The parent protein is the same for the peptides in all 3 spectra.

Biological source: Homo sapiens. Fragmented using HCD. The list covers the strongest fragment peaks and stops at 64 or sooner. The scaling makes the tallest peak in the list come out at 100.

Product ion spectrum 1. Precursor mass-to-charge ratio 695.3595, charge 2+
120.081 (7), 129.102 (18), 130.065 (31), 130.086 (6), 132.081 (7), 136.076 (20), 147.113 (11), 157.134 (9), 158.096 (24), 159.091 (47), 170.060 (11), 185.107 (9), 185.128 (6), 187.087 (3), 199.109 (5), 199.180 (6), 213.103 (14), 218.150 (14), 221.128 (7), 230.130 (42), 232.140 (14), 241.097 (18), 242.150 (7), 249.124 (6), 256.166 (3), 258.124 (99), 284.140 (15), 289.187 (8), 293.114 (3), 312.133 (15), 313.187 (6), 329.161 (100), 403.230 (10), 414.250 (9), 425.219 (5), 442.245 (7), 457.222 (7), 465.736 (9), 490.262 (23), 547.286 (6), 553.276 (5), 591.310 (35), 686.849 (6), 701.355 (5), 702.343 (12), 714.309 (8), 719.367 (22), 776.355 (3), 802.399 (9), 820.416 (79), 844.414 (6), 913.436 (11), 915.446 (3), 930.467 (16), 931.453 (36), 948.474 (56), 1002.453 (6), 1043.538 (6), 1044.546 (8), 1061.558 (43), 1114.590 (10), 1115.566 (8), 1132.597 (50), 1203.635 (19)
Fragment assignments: y1 = 147.113 | y2 = 218.150 | y3 = 289.187 | y4 = 403.230 | y5 = 490.262 | y6 = 591.310 | y7 = 719.367 | y8 = 820.416 | y9 = 948.474 | y10 = 1061.558 | y11 = 1132.597 | y12 = 1203.635 | b2 = 258.124 | b3 = 329.161 | b4 = 442.245 | y1-H2O = 129.102 | y1-NH3 = 130.086 | y7-H2O = 701.355 | y7-NH3 = 702.343 | y8-H2O = 802.399 | y9-H2O = 930.467 | y9-NH3 = 931.453 | y9-H2O++ = 465.736 | y11-H2O = 1114.590 | y11-NH3 = 1115.566 | b5-NH3 = 553.276 | a2 = 230.130 | a4 = 414.250 | prec-NH3++ = 686.849 | int AL-CO = 157.134 | int AL = 185.128 | int LQ = 242.150 | int AAL = 256.166 | int ALQ = 313.187 | immonium W = 159.091
Top candidate: WAALQTQTSNAAK
Estimated confidence: 99%

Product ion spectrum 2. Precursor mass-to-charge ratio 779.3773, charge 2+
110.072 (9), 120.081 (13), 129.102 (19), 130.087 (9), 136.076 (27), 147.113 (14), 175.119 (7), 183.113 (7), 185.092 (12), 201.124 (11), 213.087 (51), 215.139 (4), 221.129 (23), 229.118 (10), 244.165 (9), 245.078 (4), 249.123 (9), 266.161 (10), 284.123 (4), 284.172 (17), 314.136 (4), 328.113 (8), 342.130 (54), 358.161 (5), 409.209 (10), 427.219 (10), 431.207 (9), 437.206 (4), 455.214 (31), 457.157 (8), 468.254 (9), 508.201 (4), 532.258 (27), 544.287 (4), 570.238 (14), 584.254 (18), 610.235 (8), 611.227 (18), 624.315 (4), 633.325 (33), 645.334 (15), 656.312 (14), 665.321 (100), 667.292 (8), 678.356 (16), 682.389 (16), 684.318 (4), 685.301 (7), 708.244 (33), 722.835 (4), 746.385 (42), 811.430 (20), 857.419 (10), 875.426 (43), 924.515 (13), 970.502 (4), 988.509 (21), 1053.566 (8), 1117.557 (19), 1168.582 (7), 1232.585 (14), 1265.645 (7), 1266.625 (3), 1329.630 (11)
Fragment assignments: y1 = 147.113 | y2 = 284.172 | y3 = 431.207 | y4 = 532.258 | y5 = 645.334 | y6 = 746.385 | y7 = 875.426 | y8 = 988.509 | y9 = 1117.557 | y10 = 1232.585 | y11 = 1329.630 | y11++ = 665.321 | y12++ = 722.835 | b2 = 229.118 | b5 = 570.238 | y1-H2O = 129.102 | y1-NH3 = 130.087 | y2-H2O = 266.161 | y4-CH4SO = 468.254 | y6-CH4SO = 682.389 | y7-CH4SO = 811.430 | y7-H2O = 857.419 | y8-CH4SO = 924.515 | y8-H2O = 970.502 | y10-CH4SO = 1168.582 | y11-CH4SO++ = 633.325 | y11-H2O++ = 656.312 | a2 = 201.124 | int DP-CO = 185.092 | int DP = 213.087 | int TI = 215.139 | int DE = 245.078 | int DPD = 328.113 | int PDE = 342.130 | int DEL = 358.161 | int PDEL = 455.214 | int DPDE = 457.157 | int PDELE = 584.254 | int PDELET = 685.301 | immonium H = 110.072
Top candidate: LDPDELETITM[Oxidation]HK
Estimated confidence: 99%

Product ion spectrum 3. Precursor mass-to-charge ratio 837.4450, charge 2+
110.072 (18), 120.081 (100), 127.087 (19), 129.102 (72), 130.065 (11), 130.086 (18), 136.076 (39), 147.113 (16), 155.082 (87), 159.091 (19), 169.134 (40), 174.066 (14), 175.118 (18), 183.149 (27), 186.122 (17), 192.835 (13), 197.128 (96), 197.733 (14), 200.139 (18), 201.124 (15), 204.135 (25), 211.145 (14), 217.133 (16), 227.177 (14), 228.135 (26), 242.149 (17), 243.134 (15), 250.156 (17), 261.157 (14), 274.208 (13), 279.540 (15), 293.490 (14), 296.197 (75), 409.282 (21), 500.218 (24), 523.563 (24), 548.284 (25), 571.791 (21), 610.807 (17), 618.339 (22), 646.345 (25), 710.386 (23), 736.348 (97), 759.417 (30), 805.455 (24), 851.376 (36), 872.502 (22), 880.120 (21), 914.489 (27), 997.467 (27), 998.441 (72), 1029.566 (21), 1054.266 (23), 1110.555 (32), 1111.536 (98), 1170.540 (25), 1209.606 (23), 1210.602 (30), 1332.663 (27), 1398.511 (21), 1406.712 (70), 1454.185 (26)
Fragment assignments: y1 = 175.118 | y4 = 548.284 | y6 = 736.348 | y7 = 851.376 | y8 = 998.441 | y9 = 1111.536 | y10 = 1210.602 | y12 = 1406.712 | b2 = 155.082 | b3-H2O = 250.156 | a2 = 127.087 | int PVV = 296.197 | int LPVV = 409.282 | immonium F = 120.081
Top candidate: GPLPVVLFN[Deamidated]GMPFER
Estimated confidence: 90%

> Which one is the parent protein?
UDP-glucose:glycoprotein glucosyltransferase 1 (UGGT1, Q9NYU2).